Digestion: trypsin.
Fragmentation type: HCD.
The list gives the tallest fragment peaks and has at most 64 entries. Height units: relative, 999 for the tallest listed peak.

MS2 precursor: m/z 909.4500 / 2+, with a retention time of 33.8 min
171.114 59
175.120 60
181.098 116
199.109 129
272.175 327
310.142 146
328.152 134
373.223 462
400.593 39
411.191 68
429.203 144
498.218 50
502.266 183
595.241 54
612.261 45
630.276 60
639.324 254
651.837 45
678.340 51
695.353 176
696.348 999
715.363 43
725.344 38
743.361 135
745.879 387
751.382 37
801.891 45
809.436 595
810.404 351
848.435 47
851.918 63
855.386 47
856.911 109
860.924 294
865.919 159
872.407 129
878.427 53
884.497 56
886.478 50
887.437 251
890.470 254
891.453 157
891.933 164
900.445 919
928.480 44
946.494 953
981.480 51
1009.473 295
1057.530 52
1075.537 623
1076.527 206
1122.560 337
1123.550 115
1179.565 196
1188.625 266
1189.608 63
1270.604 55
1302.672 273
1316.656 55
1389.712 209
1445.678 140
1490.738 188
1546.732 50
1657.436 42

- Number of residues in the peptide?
  Residue count: 16.

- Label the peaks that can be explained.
  175.120 y1
272.175 y2
373.223 y3
502.266 y4
639.324 y5
696.348 y6
809.436 y7
946.494 y8
1075.537 y9
1188.625 y10
1302.672 y11
651.837 y11^2+
1389.712 y12
695.353 y12^2+
1490.738 y13
745.879 y13^2+
810.404 y14^2+
860.924 y15^2+
199.109 b2
328.152 b3
429.203 b4
630.276 b6
743.361 b7
872.407 b8
1009.473 b9
1122.560 b10
1179.565 b11
1445.678 b13
1546.732 b14
678.340 y6-H2O
928.480 y8-H2O
1057.530 y9-H2O
801.891 y14-NH3^2+
851.918 y15-H2O^2+
181.098 b2-H2O
310.142 b3-H2O
411.191 b4-H2O
498.218 b5-H2O
612.261 b6-H2O
725.344 b7-H2O
855.386 b8-NH3
171.114 a2
900.445 p-H2O^2+

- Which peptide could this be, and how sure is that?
  PTETSNLEHLGHETPR [high]